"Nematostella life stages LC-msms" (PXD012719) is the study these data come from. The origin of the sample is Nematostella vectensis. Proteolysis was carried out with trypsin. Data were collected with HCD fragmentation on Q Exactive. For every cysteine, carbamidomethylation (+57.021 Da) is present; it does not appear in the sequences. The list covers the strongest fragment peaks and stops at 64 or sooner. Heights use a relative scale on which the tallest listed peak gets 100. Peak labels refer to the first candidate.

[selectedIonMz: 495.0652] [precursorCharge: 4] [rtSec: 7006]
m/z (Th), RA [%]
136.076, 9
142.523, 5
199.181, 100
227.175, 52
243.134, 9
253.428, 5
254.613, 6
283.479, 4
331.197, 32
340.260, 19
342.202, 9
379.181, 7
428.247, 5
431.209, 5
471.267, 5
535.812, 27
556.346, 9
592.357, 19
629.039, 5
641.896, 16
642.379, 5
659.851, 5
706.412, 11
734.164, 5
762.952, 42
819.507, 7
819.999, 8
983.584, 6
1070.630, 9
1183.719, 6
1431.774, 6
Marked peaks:
ion	m/z
a2	199.181
b2	227.175
int LE	243.134
y3	331.197
b3	340.260
int LEV	342.202
y10(2+)	535.812
y5	556.346
y11(2+)	592.357
y12(2+)	641.896
y13(2+)	706.412
y14(2+)	762.952
y15(2+)	819.507
y9	983.584
y10	1070.630
y11	1183.719
Peptide: LILLLEVLSGEKLPKPSK
Posterior probability: 0.99
Runners-up: none in contention
Modified residues: none | Formula: C93H165N21O25 | Mass error: +1.6 ppm | Explained intensity: 81% | Bond coverage: 10 of 17 | Taxon: Nematostella vectensis | Precursor neutral mass: 1976.232 Da | Order taken from the database: G10-L13, P14-K15, P16-K18